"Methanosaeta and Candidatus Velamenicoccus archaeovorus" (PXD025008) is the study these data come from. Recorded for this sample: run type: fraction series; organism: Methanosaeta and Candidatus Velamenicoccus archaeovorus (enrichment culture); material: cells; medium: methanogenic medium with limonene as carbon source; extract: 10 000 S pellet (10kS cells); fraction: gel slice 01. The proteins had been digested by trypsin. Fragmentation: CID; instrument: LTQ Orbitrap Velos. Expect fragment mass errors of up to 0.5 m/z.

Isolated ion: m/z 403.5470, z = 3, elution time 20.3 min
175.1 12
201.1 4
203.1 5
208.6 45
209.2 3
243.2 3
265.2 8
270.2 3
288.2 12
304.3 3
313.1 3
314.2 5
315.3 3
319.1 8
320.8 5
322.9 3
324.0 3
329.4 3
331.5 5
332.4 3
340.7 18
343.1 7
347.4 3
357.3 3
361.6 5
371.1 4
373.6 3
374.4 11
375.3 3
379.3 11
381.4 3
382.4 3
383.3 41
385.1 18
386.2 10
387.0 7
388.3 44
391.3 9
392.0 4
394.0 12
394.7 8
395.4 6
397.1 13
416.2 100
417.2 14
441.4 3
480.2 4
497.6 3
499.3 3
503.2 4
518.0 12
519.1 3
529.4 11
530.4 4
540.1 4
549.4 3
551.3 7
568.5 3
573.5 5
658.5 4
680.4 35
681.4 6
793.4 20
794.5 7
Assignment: AIHGTAELPGDK (0.99)
PTMs: none
Chemical formula: C52H85N15O18
Theoretical neutral mass: 1207.6197 Da
Cleavages seen: 6 of 11
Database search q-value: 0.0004
Residues whose order the peaks leave open: A1-G4, G10-K12
Annotated peaks: 319.1 -> y3, 416.2 -> y4, 208.6 -> y4^2+, 529.4 -> y5, 658.5 -> y6, 379.3 -> b4, 480.2 -> b5, 551.3 -> b6, 680.4 -> b7, 340.7 -> b7^2+, 793.4 -> b8, 397.1 -> b8^2+, 388.3 -> b8-18^2+, 417.2 -> y4 13C, 530.4 -> y5 13C, 681.4 -> b7 13C, 794.5 -> b8 13C